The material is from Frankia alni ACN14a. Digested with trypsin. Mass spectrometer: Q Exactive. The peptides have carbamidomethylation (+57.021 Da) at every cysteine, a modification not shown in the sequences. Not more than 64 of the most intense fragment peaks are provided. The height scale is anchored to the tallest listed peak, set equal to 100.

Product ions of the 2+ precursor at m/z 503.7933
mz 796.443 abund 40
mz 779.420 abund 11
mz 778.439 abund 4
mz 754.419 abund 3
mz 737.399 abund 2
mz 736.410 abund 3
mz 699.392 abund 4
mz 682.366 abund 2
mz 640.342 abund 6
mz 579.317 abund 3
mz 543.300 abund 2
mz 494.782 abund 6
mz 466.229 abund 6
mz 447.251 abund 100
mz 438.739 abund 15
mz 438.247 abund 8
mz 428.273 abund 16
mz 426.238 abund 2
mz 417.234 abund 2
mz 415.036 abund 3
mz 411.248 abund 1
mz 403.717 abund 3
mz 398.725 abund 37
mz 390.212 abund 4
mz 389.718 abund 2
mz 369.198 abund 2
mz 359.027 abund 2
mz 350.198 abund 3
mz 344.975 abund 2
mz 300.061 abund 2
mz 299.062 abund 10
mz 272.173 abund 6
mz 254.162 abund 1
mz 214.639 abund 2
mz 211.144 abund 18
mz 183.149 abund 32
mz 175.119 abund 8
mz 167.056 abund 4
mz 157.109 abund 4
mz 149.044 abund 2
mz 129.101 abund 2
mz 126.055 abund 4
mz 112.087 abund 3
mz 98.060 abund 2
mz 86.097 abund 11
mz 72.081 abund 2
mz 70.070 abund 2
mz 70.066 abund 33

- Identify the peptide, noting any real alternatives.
  LPPGVDRPR, probability 0.99

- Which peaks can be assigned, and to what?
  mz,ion
175.12,y1
272.17,y2
428.27,y3
543.30,y4
699.39,y6
350.20,y6^2
796.44,y7
398.73,y7^2
447.25,y8^2
211.14,b2
579.32,b6
157.11,y1-18
254.16,y2-18
411.25,y3-17
682.37,y6-17
778.44,y7-18
779.42,y7-17
389.72,y7-18^2
390.21,y7-17^2
438.25,y8-18^2
438.74,y8-17^2
183.15,a2
466.23,internal PPGVD
70.07,imm. P
72.08,imm. V
86.10,imm. L/I
112.09,imm. R-17

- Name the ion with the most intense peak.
  m/z 447.251 is y8^2: the last 8 residues (PPGVDRPR), charge 2+.

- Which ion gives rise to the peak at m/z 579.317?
  m/z 579.317: b6, the first 6 residues (LPPGVD), charge 1+.